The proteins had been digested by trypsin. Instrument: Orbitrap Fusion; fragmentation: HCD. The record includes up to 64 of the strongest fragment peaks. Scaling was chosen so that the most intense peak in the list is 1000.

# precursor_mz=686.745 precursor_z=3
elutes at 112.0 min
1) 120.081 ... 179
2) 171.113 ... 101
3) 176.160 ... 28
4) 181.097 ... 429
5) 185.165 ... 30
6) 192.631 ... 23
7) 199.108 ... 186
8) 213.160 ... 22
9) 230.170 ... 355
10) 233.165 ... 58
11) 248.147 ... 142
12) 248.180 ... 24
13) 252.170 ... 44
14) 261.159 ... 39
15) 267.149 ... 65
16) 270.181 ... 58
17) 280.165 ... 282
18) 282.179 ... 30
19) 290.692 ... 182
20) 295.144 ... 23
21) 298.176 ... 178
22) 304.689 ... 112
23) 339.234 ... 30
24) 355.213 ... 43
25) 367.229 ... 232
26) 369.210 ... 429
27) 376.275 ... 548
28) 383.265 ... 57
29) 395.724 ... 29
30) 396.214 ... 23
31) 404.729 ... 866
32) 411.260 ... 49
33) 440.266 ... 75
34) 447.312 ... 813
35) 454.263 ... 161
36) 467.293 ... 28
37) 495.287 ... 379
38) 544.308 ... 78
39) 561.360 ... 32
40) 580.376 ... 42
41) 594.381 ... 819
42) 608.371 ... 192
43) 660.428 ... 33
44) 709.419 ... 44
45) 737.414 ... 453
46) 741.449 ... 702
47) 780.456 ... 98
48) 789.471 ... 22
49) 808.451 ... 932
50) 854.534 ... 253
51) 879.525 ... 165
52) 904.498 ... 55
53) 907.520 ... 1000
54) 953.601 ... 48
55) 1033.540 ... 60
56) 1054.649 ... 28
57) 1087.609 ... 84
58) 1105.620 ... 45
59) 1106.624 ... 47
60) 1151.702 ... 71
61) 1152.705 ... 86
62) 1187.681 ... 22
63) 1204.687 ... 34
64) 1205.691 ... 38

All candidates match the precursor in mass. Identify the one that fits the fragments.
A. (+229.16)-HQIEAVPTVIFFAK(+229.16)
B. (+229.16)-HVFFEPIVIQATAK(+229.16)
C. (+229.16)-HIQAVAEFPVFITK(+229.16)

A: (+229.16)-HQIEAVPTVIFFAK(+229.16). Ion types: b and y; matched: 21 for A, 3 for B and 4 for C.

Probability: 99%
Peak identities:
- 376.275: y1
- 447.312: y2
- 594.381: y3
- 741.449: y4
- 854.534: y5
- 953.601: y6
- 1054.649: y7
- 1151.702: y8
- 367.229: b1
- 495.287: b2
- 248.147: b2²⁺
- 608.371: b3
- 304.689: b3²⁺
- 737.414: b4
- 369.210: b4²⁺
- 808.451: b5
- 404.729: b5²⁺
- 907.520: b6
- 454.263: b6²⁺
- 1105.620: b8
- 1204.687: b9
- 395.724: b5-H2O²⁺
- 396.214: b5-NH3²⁺
- 1087.609: b8-H2O
- 544.308: b8-H2O²⁺
- 339.234: a1
- 467.293: a2
- 580.376: a3
- 709.419: a4
- 780.456: a5
- 879.525: a6
- 171.113: int. AV
- 181.097: int. PT-H2O
- 185.165: int. VI-CO
- 199.108: int. PT
- 213.160: int. VI
- 233.165: int. IF-CO
- 261.159: int. IF
- 267.149: int. FF-CO
- 280.165: int. VPT-H2O
- 295.144: int. FF
- 298.176: int. VPT
- 411.260: int. PTVI
- 120.081: immonium F
- 230.170: intact tag
- 1106.624: b8 isotope
- 1152.705: y8 isotope
- 1205.691: b9 isotope